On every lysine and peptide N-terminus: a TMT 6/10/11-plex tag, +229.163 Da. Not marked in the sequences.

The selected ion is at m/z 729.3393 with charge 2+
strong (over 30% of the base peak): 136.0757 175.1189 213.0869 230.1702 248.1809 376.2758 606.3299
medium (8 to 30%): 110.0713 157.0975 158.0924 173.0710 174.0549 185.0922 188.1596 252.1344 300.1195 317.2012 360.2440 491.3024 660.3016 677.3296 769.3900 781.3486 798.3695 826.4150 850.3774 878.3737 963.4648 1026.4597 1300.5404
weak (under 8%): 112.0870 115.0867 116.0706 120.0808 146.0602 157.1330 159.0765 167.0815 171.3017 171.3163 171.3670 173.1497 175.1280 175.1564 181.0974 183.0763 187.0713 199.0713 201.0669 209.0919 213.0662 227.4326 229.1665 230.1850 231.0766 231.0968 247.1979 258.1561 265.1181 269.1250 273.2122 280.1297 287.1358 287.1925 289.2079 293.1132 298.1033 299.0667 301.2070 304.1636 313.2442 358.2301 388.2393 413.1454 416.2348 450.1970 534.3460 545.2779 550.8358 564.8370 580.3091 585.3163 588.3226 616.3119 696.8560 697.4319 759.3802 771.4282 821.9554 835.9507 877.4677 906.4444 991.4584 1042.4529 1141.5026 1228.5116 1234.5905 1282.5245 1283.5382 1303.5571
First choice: GEEDW(diox)LYER
Chance of being right: 90%
Elemental formula: C61[13C]4H93N14[15N]O23; Precursor mass error: -2.2 ppm; Explained intensity: 32%; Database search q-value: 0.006; Protein match: Pyridoxine-5'-phosphate oxidase (PNPO, Q9NVS9); Residues: 250-258; Species: Homo sapiens
Ions assigned: y1 175.1189, y2 304.1636, y4 580.3091, y7 1042.4529, b1 287.1925, b2 416.2348, b3 545.2779, b4 660.3016, b5 878.3737, b6 991.4584, y1-NH3 158.0924, y2-NH3 287.1358, y3-NH3 450.1970, y5-NH3 781.3486, a2 388.2393, a5 850.3774, a6 963.4648, immonium R-NH3 112.0870, immonium Y 136.0757, intact tag 230.1702

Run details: Species of origin: Homo sapiens. Recorded for this sample: strain: HUDEP2; material: cells; mixed conditions: wild type and HBB knockout. Digestion was done with trypsin. Which instrument and fragmentation? LTQ Orbitrap and HCD.